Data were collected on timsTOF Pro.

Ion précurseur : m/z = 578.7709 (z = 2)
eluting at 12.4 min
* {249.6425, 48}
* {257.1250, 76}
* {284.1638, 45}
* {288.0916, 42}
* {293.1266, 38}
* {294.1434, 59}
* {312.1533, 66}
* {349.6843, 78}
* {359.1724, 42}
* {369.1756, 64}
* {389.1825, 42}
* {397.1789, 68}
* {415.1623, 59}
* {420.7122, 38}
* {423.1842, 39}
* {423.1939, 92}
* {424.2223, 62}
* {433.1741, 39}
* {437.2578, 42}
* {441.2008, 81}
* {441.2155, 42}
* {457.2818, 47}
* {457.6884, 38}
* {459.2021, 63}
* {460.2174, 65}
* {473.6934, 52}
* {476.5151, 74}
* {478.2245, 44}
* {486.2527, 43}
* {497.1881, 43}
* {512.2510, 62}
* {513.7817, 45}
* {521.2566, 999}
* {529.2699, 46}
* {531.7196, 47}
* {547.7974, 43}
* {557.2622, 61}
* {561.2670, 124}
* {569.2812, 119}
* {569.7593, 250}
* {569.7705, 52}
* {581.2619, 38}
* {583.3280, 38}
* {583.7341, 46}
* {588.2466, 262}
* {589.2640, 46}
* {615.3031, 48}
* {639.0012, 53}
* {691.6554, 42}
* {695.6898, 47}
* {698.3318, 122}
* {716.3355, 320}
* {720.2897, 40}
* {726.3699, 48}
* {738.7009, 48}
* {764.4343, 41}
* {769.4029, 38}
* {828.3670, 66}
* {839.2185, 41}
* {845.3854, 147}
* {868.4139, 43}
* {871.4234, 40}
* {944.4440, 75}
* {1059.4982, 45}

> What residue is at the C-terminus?
Residue: histidine (H).

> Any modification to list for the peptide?
No, there is none to report.

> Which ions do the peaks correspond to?
mz,ion
257.1250,y2 +TH
459.2021,y4 +MA
588.2466,y5 +E
716.3355,y6 +K
845.3854,y7 +E
423.1939,y7++
944.4440,y8 +V
521.2566,y9++ +P
312.1533,b3 +DPV
441.2008,b4 +E
698.3318,b6 +KE
828.3670,y7-NH3
512.2510,y9-H2O++
294.1434,b3-H2O
423.1842,b4-H2O
284.1638,a3
569.7593,precursor-H2O++
389.1825,int(KEM)
433.1741,int(EMAT)
486.2527,int(VEKE)

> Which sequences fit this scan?
DPVEKEMATH, 0.99